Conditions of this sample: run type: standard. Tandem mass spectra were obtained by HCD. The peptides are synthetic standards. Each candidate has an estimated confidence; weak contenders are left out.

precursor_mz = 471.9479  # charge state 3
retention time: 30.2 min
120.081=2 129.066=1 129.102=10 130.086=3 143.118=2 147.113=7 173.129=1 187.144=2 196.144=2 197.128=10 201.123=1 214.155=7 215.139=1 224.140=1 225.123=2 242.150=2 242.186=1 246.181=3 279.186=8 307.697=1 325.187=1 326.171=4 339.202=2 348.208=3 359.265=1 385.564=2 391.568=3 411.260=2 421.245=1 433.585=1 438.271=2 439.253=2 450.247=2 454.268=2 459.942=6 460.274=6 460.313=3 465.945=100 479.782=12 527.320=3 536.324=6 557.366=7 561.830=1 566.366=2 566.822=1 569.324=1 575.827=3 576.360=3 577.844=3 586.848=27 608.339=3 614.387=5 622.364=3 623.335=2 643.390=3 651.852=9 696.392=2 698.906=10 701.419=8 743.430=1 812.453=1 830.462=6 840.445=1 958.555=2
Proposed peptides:
1. QITLKESGPTLVK: near certain
Mods: none | Elemental formula: C63H112N16O20 | Theoretical neutral mass: 1412.8239 Da | Explained intensity: 81% | Bonds covered: 12 of 12 | Neutral mass: 1412.822 Da
Fragment annotation: y_1-H2O 129.102; y_1-NH3 130.086; y_1 147.113; internal-IT-CO 187.144; internal-IT-H2O 197.128; a_2 214.155; internal-IT 215.139; b_2-H2O 224.140; b_2-NH3 225.123; b_2 242.150; internal-LK 242.186; y_2 246.181; y_5++ 279.186; y_6++ 307.697; b_3-H2O 325.187; b_3-NH3 326.171; b_6-H2O++ 348.208; y_3 359.265; y_11+++ 391.568; internal-PTLV 411.260; b_4-H2O 438.271; b_4-NH3 439.253; y_4 460.313; parent-H2O+++ 465.945; y_9++ 479.782; y_10-H2O++ 527.320; y_10++ 536.324; y_5 557.366; b_5-H2O 566.366; b_11-H2O++ 575.827; y_11-H2O++ 577.844; y_11++ 586.848; y_6 614.387; y_12++ 643.390; b_6-NH3 696.392; y_7 701.419; y_8-H2O 812.453; y_8 830.462; b_8-NH3 840.445; y_9 958.555